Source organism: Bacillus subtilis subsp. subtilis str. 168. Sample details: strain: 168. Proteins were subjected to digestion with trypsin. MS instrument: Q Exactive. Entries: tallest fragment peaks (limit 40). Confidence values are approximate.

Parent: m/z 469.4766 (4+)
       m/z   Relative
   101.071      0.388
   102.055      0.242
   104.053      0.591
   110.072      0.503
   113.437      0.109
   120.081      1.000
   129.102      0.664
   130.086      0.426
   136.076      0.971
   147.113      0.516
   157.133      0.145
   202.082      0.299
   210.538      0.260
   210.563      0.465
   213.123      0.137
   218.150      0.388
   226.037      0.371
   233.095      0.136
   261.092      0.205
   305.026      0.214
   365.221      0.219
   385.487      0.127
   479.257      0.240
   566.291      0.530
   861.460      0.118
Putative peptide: MEAHGIHQYEISNFAK 0.90
Modifications: none
Formula: C83H123N23O25S
Precursor mass error: -0.4 ppm
Explained intensity: 79%
Precursor neutral mass: 1873.877 Da
Peak identities: {"y1": 147.113, "y2": 218.150, "y3": 365.221, "y4": 479.257, "y5": 566.291, "b2": 261.092, "y1-18": 129.102, "y1-17": 130.086, "a2": 233.095, "internal-SN": 202.082, "Imm-Q": 101.071, "Imm-E": 102.055, "Imm-M": 104.053, "Imm-H": 110.072, "Imm-F": 120.081, "Imm-Y": 136.076}